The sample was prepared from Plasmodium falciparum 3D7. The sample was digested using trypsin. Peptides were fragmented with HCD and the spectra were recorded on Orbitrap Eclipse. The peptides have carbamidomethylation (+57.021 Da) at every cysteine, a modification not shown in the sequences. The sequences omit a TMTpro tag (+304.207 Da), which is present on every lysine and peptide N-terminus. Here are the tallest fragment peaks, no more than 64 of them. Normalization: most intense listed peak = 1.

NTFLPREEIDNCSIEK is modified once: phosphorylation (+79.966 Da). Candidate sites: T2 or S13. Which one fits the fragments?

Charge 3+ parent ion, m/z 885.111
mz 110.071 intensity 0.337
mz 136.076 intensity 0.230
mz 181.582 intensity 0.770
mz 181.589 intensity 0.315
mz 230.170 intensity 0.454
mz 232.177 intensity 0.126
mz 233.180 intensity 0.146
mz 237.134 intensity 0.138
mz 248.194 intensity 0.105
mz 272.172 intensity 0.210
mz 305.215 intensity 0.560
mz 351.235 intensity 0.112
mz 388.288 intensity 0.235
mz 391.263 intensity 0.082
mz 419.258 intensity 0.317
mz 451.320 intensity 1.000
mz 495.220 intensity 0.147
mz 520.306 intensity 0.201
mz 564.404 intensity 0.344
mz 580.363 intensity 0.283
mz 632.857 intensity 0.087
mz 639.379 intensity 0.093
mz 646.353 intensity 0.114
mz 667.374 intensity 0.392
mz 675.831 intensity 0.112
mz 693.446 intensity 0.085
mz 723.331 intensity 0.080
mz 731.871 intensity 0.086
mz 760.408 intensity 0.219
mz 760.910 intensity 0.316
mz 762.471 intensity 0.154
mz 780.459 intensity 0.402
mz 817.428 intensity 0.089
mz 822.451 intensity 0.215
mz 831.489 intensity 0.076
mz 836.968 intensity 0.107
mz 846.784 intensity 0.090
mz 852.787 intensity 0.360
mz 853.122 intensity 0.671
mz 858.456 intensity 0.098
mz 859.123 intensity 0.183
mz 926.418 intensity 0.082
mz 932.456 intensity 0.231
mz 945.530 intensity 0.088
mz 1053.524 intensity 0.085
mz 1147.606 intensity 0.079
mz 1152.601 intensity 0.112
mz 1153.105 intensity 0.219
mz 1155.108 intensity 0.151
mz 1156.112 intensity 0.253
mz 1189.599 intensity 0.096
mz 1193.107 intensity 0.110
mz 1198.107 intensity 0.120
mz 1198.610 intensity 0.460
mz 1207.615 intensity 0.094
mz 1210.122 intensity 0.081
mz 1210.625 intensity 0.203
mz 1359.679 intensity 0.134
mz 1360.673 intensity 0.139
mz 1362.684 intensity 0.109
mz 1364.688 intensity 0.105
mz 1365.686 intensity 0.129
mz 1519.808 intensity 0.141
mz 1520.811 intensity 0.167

It is S13, and not T2, that fits b3 at 667.374, b10++ at 760.408 and b4 at 780.459. The modified residue is S13: NTFLPREEIDNCS[Phospho]IEK.

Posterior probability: 99%
Labelled peaks: intact tag = 305.215 | a1 = 391.263 | b1 = 419.258 | y1 = 451.320 | b2 = 520.306 | y2 = 580.363 | a3 = 639.379 | b8++ = 646.353 | b3 = 667.374 | y3 = 693.446 | b10++ = 760.408 | b10++ 13C = 760.910 | y4-H3PO4 = 762.471 | b4 = 780.459 | b11++ = 817.428 | b10 = 1519.808 | b10 13C = 1520.811